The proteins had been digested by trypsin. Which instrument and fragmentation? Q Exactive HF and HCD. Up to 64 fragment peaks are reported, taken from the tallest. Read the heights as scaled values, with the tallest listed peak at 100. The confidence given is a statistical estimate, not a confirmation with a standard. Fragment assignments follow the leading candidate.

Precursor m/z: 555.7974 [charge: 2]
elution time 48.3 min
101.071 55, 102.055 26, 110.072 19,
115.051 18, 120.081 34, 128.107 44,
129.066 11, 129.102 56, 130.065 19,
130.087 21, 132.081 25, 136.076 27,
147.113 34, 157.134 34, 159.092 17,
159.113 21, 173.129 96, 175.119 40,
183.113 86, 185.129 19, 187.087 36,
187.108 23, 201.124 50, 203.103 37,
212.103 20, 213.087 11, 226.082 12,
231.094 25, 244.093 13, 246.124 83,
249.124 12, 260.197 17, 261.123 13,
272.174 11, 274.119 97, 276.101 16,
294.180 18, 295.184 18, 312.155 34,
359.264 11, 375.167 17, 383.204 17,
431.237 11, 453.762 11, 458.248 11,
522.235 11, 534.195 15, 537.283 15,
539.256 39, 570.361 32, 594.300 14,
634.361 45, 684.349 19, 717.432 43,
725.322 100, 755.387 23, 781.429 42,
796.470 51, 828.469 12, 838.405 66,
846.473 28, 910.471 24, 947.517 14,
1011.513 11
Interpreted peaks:
102.055,imm(E)
120.081,imm(F)
129.102,y_1-H2O
130.087,y_1-NH3
147.113,y_1
173.129,a_2
183.113,b_2-H2O
201.124,b_2
260.197,y_2
276.101,internal-GAM[Oxidation]
312.155,b_3-H2O
359.264,y_3
375.167,internal-GAM[Oxidation]V
570.361,y_6-CH4SO
634.361,y_6
717.432,y_7-CH4SO
781.429,y_7
846.473,y_8-CH4SO
910.471,y_8
947.517,y_9-CH4SO
1011.513,y_9
Match: VTEFGAM[Oxidation]VIK (secure)
Modifications: oxidation on M7; Elemental formula: C50H83N11O15S; Calculated mass: 1109.5791 Da; Cleavages seen: 7 of 9; Measured neutral mass: 1109.580 Da; Stretches of unproven order: G5-M7